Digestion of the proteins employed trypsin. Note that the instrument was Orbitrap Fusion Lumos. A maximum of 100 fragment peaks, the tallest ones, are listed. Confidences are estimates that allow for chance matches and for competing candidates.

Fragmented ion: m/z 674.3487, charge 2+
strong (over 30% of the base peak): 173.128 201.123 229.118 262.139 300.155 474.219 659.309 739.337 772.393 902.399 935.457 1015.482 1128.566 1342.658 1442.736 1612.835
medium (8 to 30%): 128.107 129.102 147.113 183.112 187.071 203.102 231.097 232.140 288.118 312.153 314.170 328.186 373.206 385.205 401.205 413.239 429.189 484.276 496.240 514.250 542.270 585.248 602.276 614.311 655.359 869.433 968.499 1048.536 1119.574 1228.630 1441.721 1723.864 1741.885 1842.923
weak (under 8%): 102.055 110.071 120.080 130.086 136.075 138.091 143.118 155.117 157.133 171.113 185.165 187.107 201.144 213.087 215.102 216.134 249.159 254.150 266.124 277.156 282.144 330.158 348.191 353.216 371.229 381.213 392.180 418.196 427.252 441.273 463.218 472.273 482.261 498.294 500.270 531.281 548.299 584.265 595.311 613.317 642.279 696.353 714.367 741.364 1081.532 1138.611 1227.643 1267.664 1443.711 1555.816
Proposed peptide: DLALYLPSQDGR, probability 99%
Mods: none
Molecular formula: C59H94N16O20
Explained intensity: 29%
Neutral mass: 1346.683 Da
Peak annotations: 232.140 (y2); 659.309 (y6); 330.158 (y6 2+); 772.393 (y7); 935.457 (y8); 1048.536 (y9); 1119.574 (y10); 229.118 (b2); 300.155 (b3); 413.239 (b4); 642.279 (y6-NH3); 282.144 (b3-H2O); 201.123 (a2); 348.191 (internal-ALY); 136.075 (Y immonium)